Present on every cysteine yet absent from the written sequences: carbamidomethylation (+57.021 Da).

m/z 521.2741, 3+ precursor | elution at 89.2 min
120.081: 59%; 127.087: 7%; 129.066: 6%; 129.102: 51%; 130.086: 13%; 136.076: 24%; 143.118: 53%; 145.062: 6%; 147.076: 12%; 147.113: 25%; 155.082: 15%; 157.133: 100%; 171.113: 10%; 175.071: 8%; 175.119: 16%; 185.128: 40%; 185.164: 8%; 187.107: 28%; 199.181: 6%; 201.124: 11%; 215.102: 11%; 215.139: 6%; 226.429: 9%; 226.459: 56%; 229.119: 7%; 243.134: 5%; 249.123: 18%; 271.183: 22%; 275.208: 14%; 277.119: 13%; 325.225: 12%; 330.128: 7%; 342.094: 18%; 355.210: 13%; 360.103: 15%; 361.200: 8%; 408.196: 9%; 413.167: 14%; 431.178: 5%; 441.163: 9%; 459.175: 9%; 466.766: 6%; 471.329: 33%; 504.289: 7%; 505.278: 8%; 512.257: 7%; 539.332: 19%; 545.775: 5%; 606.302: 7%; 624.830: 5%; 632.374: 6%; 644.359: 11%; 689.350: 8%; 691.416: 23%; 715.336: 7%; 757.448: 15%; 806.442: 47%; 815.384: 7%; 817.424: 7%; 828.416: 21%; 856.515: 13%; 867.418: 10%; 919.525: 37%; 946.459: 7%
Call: ALEDDVIDGYPVKK (prob. 99%)
Modified residues: none | Elemental formula: C70H112N16O24 | Calculated monoisotopic mass: 1560.8035 Da | Mass error: -2.0 ppm | Backbone bonds with an ion: 8 of 13 | Protein match: Aromatase (CYP19A1, P11511)
Annotated peaks: 129.102 y1-H2O+; 130.086 y1-NH3+; 136.076 imm Y; 147.113 y1+; 157.133 a2+; 185.128 b2+; 275.208 y2+; 325.225 int. PVK; 330.128 int. DDV; 342.094 int. EDD-H2O; 360.103 int. EDD; 459.175 int. EDDV; 471.329 y4+; 624.830 y11++; 689.350 y12++; 691.416 y6+; 806.442 y7+; 919.525 y8+

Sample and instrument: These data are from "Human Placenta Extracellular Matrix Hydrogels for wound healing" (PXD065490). The sample was taken from Homo sapiens. The sample: material: decellularized placental extracellular matrix. The proteins had been digested by trypsin. What were the spectra measured on? Orbitrap Exploris 480.